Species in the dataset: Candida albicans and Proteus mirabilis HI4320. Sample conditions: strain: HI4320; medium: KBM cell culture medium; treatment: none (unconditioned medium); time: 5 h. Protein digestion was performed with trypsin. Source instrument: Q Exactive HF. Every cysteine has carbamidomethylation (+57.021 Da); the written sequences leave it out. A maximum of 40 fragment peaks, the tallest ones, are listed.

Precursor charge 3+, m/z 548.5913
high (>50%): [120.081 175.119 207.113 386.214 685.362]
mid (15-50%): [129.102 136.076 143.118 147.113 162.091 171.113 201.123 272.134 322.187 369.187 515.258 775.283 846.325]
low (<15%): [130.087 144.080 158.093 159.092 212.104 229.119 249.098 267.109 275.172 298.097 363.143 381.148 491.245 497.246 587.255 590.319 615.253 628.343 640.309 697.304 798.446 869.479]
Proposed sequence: SFNEHCAIGIEPNR [very strong, 99%]
Intensity explained: 74%
Bond coverage: 8 of 13
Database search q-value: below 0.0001
Organism: Proteus mirabilis
Order taken from the database: S1-H5, P12-N13
Fragment assignments:
imm. F: 120.08
int. IG-CO: 143.12
y1-NH3: 158.09
int. IG: 171.11
y1: 175.12
a2: 207.11
int. PN: 212.10
int. EH-H2O: 249.10
int. EH: 267.11
y2-NH3: 272.13
int. HC: 298.10
y3-NH3: 369.19
y3: 386.21
y4-H2O: 497.25
y4: 515.26
a5: 587.26
b5: 615.25
y5: 628.34
y6: 685.36
b6: 775.28
y7: 798.45
b7: 846.33
y8: 869.48